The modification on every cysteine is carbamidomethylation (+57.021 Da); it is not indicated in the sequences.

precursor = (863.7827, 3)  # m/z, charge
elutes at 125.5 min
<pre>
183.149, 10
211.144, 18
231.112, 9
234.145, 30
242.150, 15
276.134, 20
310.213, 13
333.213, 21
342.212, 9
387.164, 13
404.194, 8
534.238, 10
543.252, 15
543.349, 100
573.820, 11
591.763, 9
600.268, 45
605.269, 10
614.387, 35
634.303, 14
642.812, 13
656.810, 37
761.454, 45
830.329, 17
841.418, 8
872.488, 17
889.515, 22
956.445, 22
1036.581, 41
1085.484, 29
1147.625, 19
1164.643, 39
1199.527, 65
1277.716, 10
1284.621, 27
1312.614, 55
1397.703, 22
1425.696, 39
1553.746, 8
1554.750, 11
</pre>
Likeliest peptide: AGAGIARDEDENLIQFQFAPLVSK
Reliability: very strong, 99%
Mods: none | Molecular formula: C115H181N31O37 | Precursor error: +1.1 ppm | Matched intensity: 88% | Source protein: Transporter (Bd1738, Q6MM98) | Residues: 102-125 | Precursor neutral mass: 2588.326 Da
Assigned peaks: [(183.15, "internal PL-CO"), (211.14, "internal PL"), (234.15, "y_2"), (242.15, "internal IQ"), (276.13, "internal QF"), (310.21, "internal PLV"), (333.21, "y_3"), (404.19, "internal QFQ"), (534.24, "b_11-H2O^2"), (543.25, "b_11^2"), (543.35, "y_5"), (573.82, "y_10-H2O^2"), (600.27, "b_12^2"), (614.39, "y_6"), (656.81, "b_13^2"), (761.45, "y_7"), (841.42, "b_9"), (872.49, "y_8-NH3"), (889.52, "y_8"), (956.45, "b_10"), (1036.58, "y_9"), (1085.48, "b_11"), (1164.64, "y_10"), (1199.53, "b_12"), (1277.72, "y_11"), (1284.62, "a_13"), (1312.61, "b_13"), (1397.70, "a_14"), (1425.70, "b_14"), (1553.75, "b_15"), (1554.75, "b_15 M+1")]

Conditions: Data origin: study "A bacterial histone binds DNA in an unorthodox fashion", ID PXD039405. Sample conditions: organism: Bdellovibrio bacteriovorus; material: cells; extract: whole cell extract; method: Q Exactive, HCD, 120 min gradient. Proteins were proteolysed with trypsin. Peptide fragmentation: HCD.